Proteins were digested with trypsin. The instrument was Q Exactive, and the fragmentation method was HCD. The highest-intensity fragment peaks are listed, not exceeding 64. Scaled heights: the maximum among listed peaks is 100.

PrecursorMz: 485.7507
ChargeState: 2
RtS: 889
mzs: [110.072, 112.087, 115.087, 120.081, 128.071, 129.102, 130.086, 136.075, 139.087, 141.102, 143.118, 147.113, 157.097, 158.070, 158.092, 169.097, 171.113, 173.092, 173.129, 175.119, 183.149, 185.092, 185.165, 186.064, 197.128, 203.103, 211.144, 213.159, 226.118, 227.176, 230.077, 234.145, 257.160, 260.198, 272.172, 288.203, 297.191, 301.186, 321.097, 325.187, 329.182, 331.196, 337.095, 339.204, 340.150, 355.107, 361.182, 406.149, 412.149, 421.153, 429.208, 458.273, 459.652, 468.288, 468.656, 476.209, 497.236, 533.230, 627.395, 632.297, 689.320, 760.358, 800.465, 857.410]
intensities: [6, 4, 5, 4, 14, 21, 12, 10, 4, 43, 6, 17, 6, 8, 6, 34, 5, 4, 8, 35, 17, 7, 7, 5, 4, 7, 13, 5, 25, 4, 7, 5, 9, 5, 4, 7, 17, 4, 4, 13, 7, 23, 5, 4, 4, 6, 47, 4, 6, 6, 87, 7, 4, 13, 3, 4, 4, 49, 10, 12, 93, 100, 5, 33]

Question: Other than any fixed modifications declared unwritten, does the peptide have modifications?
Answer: None to report.

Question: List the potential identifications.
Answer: IPAGVGDGER
Certainty: 99%

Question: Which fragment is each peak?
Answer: 175.12 -> y1 +R, 361.18 -> y3 +GE, 476.21 -> y4 +D, 533.23 -> y5 +G, 632.30 -> y6 +V, 689.32 -> y7 +G, 760.36 -> y8 +A, 857.41 -> y9 +P, 429.21 -> y9++, 211.14 -> b2 +IP, 339.20 -> b4 +AG, 158.09 -> y1-NH3, 183.15 -> a2, 129.10 -> int. GV-CO, 141.10 -> int. PA-CO, 157.10 -> int. GV, 169.10 -> int. PA, 226.12 -> int. PAG, 230.08 -> int. GDG, 325.19 -> int. PAGV, 497.24 -> int. PAGVGD, 112.09 -> imm R-NH3

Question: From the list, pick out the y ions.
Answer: y1, y3, y4, y5, y6, y7, y8 and y9.